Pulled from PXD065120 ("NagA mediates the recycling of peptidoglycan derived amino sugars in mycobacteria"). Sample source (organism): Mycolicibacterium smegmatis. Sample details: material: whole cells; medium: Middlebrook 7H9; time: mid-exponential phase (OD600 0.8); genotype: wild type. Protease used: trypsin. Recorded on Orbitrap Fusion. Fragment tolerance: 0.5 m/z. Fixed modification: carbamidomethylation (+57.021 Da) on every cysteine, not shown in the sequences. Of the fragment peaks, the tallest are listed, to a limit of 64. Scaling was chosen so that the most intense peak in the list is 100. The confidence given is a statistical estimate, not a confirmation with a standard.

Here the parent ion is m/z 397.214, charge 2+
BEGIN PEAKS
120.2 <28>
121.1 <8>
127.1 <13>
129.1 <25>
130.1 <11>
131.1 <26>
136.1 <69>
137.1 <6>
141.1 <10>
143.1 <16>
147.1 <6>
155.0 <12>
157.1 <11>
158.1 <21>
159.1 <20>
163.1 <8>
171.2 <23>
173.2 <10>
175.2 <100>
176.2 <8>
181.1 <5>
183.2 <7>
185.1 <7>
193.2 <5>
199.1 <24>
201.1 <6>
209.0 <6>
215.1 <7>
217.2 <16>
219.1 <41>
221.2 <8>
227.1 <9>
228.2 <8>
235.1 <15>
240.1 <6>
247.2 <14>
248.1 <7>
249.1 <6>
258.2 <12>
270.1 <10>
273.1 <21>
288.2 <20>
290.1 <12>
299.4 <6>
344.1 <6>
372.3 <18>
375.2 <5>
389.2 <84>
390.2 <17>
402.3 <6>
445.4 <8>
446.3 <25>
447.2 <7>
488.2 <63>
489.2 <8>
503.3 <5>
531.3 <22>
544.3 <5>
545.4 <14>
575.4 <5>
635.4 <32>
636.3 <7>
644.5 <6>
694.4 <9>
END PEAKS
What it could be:
1) GTFVVDR (prob. 0.99)
Monoisotopic mass: 792.4130 Da
Explained intensity: 43%
Bond coverage: 5 of 6
Organism: Mycolicibacterium smegmatis
Ion assignments:
BEGIN PEAKS
120.2 <28> immonium F
121.1 <8> none
127.1 <13> none
129.1 <25> none
130.1 <11> none
131.1 <26> a2
136.1 <69> none
137.1 <6> none
141.1 <10> b2-H2O
143.1 <16> none
147.1 <6> none
155.0 <12> none
157.1 <11> y1-H2O
158.1 <21> y1-NH3
159.1 <20> b2
163.1 <8> none
171.2 <23> none
173.2 <10> none
175.2 <100> y1
176.2 <8> none
181.1 <5> none
183.2 <7> none
185.1 <7> none
193.2 <5> none
199.1 <24> none
201.1 <6> none
209.0 <6> none
215.1 <7> none
217.2 <16> none
219.1 <41> none
221.2 <8> none
227.1 <9> none
228.2 <8> none
235.1 <15> none
240.1 <6> none
247.2 <14> none
248.1 <7> none
249.1 <6> none
258.2 <12> none
270.1 <10> none
273.1 <21> none
288.2 <20> b3-H2O
290.1 <12> y2
299.4 <6> none
344.1 <6> none
372.3 <18> none
375.2 <5> none
389.2 <84> y3
390.2 <17> y3+i
402.3 <6> none
445.4 <8> none
446.3 <25> none
447.2 <7> none
488.2 <63> y4
489.2 <8> y4+i
503.3 <5> none
531.3 <22> none
544.3 <5> none
545.4 <14> none
575.4 <5> none
635.4 <32> y5
636.3 <7> y5+i
644.5 <6> none
694.4 <9> none
END PEAKS